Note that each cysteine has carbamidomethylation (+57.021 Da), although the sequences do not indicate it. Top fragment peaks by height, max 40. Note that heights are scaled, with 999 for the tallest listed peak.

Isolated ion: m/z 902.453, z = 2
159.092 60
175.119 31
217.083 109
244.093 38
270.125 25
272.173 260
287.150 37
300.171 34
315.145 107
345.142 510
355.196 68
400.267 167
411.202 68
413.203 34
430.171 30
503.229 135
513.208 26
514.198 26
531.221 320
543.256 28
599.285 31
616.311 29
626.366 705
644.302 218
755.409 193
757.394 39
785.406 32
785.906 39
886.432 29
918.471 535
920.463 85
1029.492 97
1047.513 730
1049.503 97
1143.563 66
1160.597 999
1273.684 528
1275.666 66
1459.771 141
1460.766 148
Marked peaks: 175.119 is y1 +R, 272.173 is y2 +P, 400.267 is y3 +K, 626.366 is y5 +PE, 755.409 is y6 +E, 918.471 is y7 +Y, 1047.513 is y8 +E, 1160.597 is y9 +L, 1273.684 is y10 +L, 1459.771 is y11 +W, 217.083 is b2 +TD, 345.142 is b3 +Q, 531.221 is b4 +W, 644.302 is b5 +L, 757.394 is b6 +L, 886.432 is b7 +E, 1049.503 is b8 +Y, 1029.492 is y8-18, 1143.563 is y9-17, 785.406 is y12-18^2, 785.906 is y12-17^2, 513.208 is b4-18, 514.198 is b4-17, 503.229 is a4, 616.311 is a5, 244.093 is DQ internal, 287.150 is QW-28 internal, 300.171 is WL internal, 315.145 is QW internal, 355.196 is PEK internal, 430.171 is DQW internal, 543.256 is DQWL internal, 159.092 is W immonium, 1460.766 is y11 iso1
Rank 1: TDQWLLEYEPEKPR
Reliability: 0.99
Chemical formula: C82H122N20O26
Bond coverage: 11 of 13
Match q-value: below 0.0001
Precursor neutral mass: 1802.891 Da
Residues the ladder does not order: T1-D2, P10-E11

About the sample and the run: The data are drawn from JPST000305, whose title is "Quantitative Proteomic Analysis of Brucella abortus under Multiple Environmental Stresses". Organism(s): Brucella abortus. Digest: trypsin. The experiment used Q Exactive as its mass spectrometer.